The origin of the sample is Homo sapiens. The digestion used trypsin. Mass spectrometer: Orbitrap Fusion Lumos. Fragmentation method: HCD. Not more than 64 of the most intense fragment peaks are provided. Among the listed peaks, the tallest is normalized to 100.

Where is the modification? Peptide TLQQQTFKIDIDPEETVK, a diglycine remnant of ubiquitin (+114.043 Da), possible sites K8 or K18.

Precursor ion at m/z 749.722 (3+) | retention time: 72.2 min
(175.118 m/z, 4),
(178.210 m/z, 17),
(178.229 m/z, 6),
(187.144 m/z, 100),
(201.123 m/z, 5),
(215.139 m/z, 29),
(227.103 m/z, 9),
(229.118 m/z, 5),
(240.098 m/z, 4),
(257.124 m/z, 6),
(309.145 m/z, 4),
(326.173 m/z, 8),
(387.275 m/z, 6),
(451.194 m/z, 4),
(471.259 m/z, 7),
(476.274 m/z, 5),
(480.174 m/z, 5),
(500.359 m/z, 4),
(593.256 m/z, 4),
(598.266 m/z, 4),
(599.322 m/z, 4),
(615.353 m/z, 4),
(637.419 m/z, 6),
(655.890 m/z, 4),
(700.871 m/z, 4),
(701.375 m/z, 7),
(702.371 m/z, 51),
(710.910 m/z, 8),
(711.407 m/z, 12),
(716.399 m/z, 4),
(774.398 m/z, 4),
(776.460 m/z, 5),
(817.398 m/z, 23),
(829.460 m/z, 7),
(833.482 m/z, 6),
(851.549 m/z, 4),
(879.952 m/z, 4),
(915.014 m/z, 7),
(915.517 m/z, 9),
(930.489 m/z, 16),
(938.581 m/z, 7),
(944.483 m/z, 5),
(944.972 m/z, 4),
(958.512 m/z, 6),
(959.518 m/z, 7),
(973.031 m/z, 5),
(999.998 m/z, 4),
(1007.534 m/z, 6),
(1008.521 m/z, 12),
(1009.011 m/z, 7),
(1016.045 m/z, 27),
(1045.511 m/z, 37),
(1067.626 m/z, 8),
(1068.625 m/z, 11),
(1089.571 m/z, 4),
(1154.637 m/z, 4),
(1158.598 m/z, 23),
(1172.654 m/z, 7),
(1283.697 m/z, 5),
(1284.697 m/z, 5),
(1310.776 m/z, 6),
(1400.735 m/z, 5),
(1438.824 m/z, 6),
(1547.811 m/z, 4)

So it is K8: TLQQQTFK[+114.0429]IDIDPEETVK. The fragment evidence, y6 at 702.371, y9 at 1045.511 and y10 at 1158.598, agrees with K8 but not with K18.

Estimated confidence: 99%
Identified fragments:
| m/z | ion |
|---|---|
| 187.144 | a2 |
| 201.123 | TV internal |
| 215.139 | b2 |
| 227.103 | PE internal |
| 229.118 | ID internal |
| 257.124 | QQ internal |
| 326.173 | b3-NH3 |
| 471.259 | b4 |
| 476.274 | y4 |
| 599.322 | b5 |
| 700.871 | y11++ |
| 702.371 | y6 |
| 774.398 | y12++ |
| 817.398 | y7 |
| 879.952 | y14-H2O++ |
| 930.489 | y8 |
| 944.483 | y15-NH3++ |
| 1045.511 | y9 |
| 1089.571 | b8 |
| 1158.598 | y10 |
| 1400.735 | y11 |
| 1547.811 | y12 |